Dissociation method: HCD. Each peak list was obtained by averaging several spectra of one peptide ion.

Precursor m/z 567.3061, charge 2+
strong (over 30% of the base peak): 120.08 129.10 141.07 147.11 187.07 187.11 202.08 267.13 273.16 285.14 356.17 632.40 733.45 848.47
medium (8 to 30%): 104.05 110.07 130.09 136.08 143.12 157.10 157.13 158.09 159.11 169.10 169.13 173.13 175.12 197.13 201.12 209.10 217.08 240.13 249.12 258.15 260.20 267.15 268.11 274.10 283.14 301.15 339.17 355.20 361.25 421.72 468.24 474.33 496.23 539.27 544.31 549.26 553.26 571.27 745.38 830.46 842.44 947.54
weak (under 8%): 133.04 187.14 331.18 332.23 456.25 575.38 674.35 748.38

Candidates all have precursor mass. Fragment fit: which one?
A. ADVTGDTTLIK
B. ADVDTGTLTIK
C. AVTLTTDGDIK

B, namely ADVDTGTLTIK.

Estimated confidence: 0.99
Annotation: 129.10 [y1-H2O]; 130.09 [y1-NH3]; 147.11 [y1]; 187.07 [b2]; 258.15 [a3]; 260.20 [y2]; 274.10 [int DTG]; 361.25 [y3]; 474.33 [y4]; 575.38 [y5]; 632.40 [y6]; 733.45 [y7]; 830.46 [y8-H2O]; 848.47 [y8]; 947.54 [y9]